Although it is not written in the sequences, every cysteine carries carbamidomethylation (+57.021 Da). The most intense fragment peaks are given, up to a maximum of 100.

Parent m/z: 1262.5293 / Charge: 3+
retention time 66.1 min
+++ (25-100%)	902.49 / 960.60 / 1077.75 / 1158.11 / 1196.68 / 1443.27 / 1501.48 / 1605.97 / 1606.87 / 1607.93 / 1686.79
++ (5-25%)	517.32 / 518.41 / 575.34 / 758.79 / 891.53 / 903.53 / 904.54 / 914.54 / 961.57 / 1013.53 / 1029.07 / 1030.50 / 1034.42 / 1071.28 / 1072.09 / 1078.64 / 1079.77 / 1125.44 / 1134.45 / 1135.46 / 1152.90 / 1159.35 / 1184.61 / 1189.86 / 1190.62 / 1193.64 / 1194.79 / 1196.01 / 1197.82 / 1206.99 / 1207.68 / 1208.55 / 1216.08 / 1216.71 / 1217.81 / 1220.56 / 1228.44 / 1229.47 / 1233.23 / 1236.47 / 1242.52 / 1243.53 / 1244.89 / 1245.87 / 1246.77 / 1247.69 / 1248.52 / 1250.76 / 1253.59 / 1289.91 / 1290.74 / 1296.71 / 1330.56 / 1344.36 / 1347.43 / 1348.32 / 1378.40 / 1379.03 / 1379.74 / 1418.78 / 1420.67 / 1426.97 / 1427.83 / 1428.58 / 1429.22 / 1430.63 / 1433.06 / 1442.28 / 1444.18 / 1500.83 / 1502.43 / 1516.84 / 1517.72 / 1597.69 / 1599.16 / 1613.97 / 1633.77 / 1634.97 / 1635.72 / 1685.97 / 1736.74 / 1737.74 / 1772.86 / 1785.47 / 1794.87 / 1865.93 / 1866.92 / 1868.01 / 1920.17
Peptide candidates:
1. TPDTCPLFCDFYN[Deamidated]PHGGCEWHYQPCGAPCLK: 55%
2. TPDTCPLFCDFYNPHGGCEWHYQPCGAPCLK isolated at M+1: 25%
The 1 Da shift has two readings: isotope or deamidation.
Precursor neutral mass: 3784.566 Da
Peak annotations under the best match:
ion	m/z
y4	517.32
y8	902.49
y9	1030.50
y10	1193.64
y11	1330.56
y12	1516.84
y12 2+	758.79
y16 2+	960.60
y17 2+	1029.07
y18 2+	1077.75
y20 2+	1216.71
y21 2+	1289.91
y22 2+	1347.43
y23 2+	1427.83
y24 2+	1501.48
y26 2+	1605.97
y28 2+	1736.74
y29 3+	1196.68
b5	575.34
b20 2+	1228.44
b22 2+	1379.03
y9-NH3	1013.53
b8-H2O	914.54
b18 2+ or y26 3+	1071.28
b19 2+ or y19 2+	1135.46
y4 iso1	518.41
y8 iso1	903.53
y10 iso1	1194.79

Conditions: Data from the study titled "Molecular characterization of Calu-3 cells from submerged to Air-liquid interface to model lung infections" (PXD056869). Sampled organism(s): Homo sapiens. Proteolysis was carried out with trypsin. Spectra were acquired by CID fragmentation; the instrument was LTQ Orbitrap Velos. Low-resolution MS/MS; allow 0.5 m/z on fragment masses.